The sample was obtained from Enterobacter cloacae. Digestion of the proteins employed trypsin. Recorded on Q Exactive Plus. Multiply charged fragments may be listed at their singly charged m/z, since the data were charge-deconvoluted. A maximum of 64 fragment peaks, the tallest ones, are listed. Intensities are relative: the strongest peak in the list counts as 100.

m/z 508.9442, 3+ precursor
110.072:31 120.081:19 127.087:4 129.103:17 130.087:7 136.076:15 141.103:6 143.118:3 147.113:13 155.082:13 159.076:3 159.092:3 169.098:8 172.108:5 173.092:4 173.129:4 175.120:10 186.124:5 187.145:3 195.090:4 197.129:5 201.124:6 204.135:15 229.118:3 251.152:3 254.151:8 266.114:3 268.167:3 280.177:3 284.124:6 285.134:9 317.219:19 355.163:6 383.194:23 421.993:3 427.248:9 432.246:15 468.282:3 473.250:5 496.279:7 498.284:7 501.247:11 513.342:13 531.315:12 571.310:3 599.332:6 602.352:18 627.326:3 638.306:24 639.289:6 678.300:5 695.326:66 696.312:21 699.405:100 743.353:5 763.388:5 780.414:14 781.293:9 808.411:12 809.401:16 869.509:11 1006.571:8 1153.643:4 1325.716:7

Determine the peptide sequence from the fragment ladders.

The neutral mass is 1523.811 Da for the 3+ precursor at m/z 508.9442.

y series read C-terminus first; origin at water plus a proton (19.018):
y1 147.113: +128.095 = K
y2 204.135: +57.022 = G
y3 317.219: +113.084 = L/I
y4 432.246: +115.027 = D
y5 531.315: +99.069 = V
y6 602.352: +71.037 = A
y7 699.405: +97.053 = P
y9 869.509: +170.104 = maybe A + V, or G + L/I; order not shown
y10 1006.571: +137.062 = H
y11 1153.643: +147.072 = F
y13 1325.716: +172.073 = maybe A + T; order not shown
The whole peptide (MH+) lies 199.10 above the last y ion, matching maybe A + Q; order not shown

What the steps support is <199.10><172.073>FH<170.104>PAVDLGK; they leave the rest open. L = Leu or Ile.

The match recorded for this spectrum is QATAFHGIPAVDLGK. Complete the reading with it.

QA weighs 199.096, for the gap of 199.10.
TA weighs 172.085, for the gap of 172.073.
GI weighs 170.106, for the gap of 170.104.
Its calculated mass is 1523.810 Da, and the precursor gives 1523.811.

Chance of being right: 99%
Peak identities:
| m/z | ion |
|---|---|
| 110.07 | imm H |
| 120.08 | imm F |
| 129.10 | y1-H2O |
| 130.09 | y1-NH3 |
| 141.10 | int(PA-CO) |
| 147.11 | y1 |
| 155.08 | int(AT-H2O) |
| 169.10 | int(PA) |
| 172.11 | a2 |
| 173.09 | int(AT) |
| 186.12 | y2-H2O |
| 195.09 | int(HG) |
| 201.12 | int(DL-CO) |
| 204.14 | y2 |
| 229.12 | int(DL) |
| 268.17 | int(GIP) |
| 284.12 | b3-NH3 |
| 285.13 | int(FH) |
| 317.22 | y3 |
| 355.16 | b4-NH3 |
| 383.19 | int(PAVD) |
| 432.25 | y4 |
| 496.28 | int(PAVDL) |
| 501.25 | b5-H2O |
| 531.32 | y5 |
| 602.35 | y6 |
| 638.31 | b6-H2O |
| 639.29 | b6-NH3 |
| 695.33 | b7-H2O |
| 696.31 | b7-NH3 |
| 699.41 | y7 |
| 808.41 | b8-H2O |
| 809.40 | b8-NH3 |
| 869.51 | y9 |
| 1006.57 | y10 |
| 1153.64 | y11 |
| 1325.72 | y13 |